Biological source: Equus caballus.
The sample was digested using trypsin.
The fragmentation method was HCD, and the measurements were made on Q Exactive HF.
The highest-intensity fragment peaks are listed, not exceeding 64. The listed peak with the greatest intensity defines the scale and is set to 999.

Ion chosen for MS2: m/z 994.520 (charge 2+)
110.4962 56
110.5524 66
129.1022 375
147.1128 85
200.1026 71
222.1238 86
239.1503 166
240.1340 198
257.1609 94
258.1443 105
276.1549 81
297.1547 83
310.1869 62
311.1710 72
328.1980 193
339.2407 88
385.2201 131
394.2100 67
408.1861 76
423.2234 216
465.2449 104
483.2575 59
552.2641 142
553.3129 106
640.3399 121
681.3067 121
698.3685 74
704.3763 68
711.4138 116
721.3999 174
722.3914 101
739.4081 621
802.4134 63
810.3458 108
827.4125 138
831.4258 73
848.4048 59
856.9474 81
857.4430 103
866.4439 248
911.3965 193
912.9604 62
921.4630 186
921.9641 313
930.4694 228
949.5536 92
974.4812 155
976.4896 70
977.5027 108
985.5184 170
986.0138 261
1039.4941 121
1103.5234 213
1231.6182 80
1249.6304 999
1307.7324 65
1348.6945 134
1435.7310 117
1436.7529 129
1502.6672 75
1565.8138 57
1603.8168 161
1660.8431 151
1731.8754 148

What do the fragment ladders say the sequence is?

With m/z 994.520 and charge 2+, the precursor has a neutral mass of 1987.025 Da.

y-ion series, C-terminus onward, starting at 19.018 (water plus a proton):
y1 147.1128: +128.0950 = K
y2 276.1549: +129.0421 = E
y3 423.2234: +147.0685 = F
y4 552.2641: +129.0407 = E
y5 681.3067: +129.0426 = E
y6 810.3458: +129.0391 = E
y7 911.3965: +101.0507 = T
y8 1039.4941: +128.0976 = K
y10 1249.6304: +210.1363 = possibly L/I + P (order not shown)
y11 1348.6945: +99.0641 = V
y12 1435.7310: +87.0365 = S
y14 1603.8168: +168.0858 = possibly A + P (order not shown)
y15 1660.8431: +57.0263 = G
y16 1731.8754: +71.0323 = A
Subtracting the last y ion from MH+: 256.16 = possibly K + Q (order not shown)

b ladder from the N-terminus, baseline proton = 1.007:
b2 257.1609: +256.1536 = possibly K + Q (order not shown)
b3 328.1980: +71.0371 = A
b4 385.2201: +57.0221 = G
b6 553.3129: +168.0928 = possibly A + P (order not shown)
b7 640.3399: +87.0270 = S
b8 739.4081: +99.0682 = V
b10 949.5536: +210.1455 = possibly L/I + P (order not shown)
b(n) 1307.7324: +358.1788 = unidentified residues
b(n) 1565.8138: +258.0814 = possibly E + E
From the end of the b ladder to the whole peptide (MH+, less water): 404.21 = unidentified residues

Together the steps give (256.1536 Da)AG(168.0928 Da)SV(210.1455 Da)KTEEEFEK, with each open stretch written as its mass.

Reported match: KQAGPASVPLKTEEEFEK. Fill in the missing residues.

The gap of 256.1536 is KQ, calculated 256.154.
The gap of 168.0928 is PA, calculated 168.090.
The gap of 210.1455 is PL, calculated 210.137.
Peptide mass: 1987.026 Da (calculated).

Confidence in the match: 99%
Ions assigned: 129.1022 is y1-H2O, 147.1128 is y1, 200.1026 is internal-QA, 239.1503 is b2-H2O, 240.1340 is b2-NH3, 257.1609 is b2, 258.1443 is y2-H2O, 276.1549 is y2, 297.1547 is internal-AGPA, 310.1869 is b3-H2O, 311.1710 is b3-NH3, 328.1980 is b3, 339.2407 is internal-PLK, 385.2201 is b4, 423.2234 is y3, 465.2449 is b5-NH3, 552.2641 is y4, 553.3129 is b6, 640.3399 is b7, 681.3067 is y5, 698.3685 is internal-PLKTEE, 711.4138 is a8, 721.3999 is b8-H2O, 739.4081 is b8, 802.4134 is y14(2+), 810.3458 is y6, 856.9474 is b16(2+), 857.4430 is y16-H2O(2+), 866.4439 is y16(2+), 911.3965 is y7, 912.9604 is b17-NH3(2+), 921.4630 is b17(2+), 921.9641 is y17-NH3(2+), 930.4694 is y17(2+), 949.5536 is b10, 985.5184 is prec-H2O(2+), 986.0138 is prec-NH3(2+), 1039.4941 is y8, 1231.6182 is y10-H2O, 1249.6304 is y10, 1307.7324 is b13, 1348.6945 is y11, 1435.7310 is y12, 1565.8138 is b15, 1603.8168 is y14, 1660.8431 is y15, 1731.8754 is y16